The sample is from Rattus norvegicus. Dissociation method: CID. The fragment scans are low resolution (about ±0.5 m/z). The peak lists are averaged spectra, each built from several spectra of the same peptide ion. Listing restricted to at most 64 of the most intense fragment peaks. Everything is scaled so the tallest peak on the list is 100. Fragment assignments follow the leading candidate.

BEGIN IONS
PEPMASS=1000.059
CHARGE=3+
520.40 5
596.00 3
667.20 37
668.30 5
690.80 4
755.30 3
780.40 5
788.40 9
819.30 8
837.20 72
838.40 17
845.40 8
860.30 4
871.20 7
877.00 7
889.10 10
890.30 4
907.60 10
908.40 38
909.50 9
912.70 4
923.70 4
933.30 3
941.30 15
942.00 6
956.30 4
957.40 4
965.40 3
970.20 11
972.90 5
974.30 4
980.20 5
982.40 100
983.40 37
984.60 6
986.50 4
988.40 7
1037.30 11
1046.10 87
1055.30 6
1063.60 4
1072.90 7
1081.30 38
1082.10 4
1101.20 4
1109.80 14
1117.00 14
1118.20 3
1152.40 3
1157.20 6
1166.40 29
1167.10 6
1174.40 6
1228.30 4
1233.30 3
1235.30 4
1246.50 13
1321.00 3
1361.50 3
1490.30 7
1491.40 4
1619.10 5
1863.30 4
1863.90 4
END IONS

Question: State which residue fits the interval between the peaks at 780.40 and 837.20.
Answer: Gap 56.80: glycine (G), residue mass 57.02.

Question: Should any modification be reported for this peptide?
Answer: Yes. On the peptide: oxidation on M22.

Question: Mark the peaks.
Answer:
m/z 667.20: y5
m/z 780.40: y6 +I
m/z 837.20: y7 +G
m/z 908.40: y8 +A
m/z 877.00: y15^2+
m/z 941.30: y16^2+ +E
m/z 1055.30: y18^2+ +VE
m/z 1321.00: y23^2+
m/z 889.10: b8
m/z 988.40: b9 +V
m/z 1246.50: b11 +EE
m/z 1490.30: b13 +DE
m/z 1046.10: b18^2+
m/z 1081.30: b19^2+ +A
m/z 1109.80: b20^2+ +G
m/z 1166.40: b21^2+ +I
m/z 871.20: b8-H2O
m/z 970.20: b9-H2O
m/z 1228.30: b11-H2O
m/z 980.20: b17-H2O^2+
m/z 819.30: y14^2+ or y7-H2O
m/z 1037.30: b18-H2O^2+ or b18-NH3^2+
m/z 668.30: y5 isotope
m/z 909.50: y8 isotope
m/z 1491.40: b13 isotope

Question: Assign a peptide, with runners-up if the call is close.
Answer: {"EDLGDDDEVEEDEEEDNLAGIM[Oxidation]DEEK": "very strong"}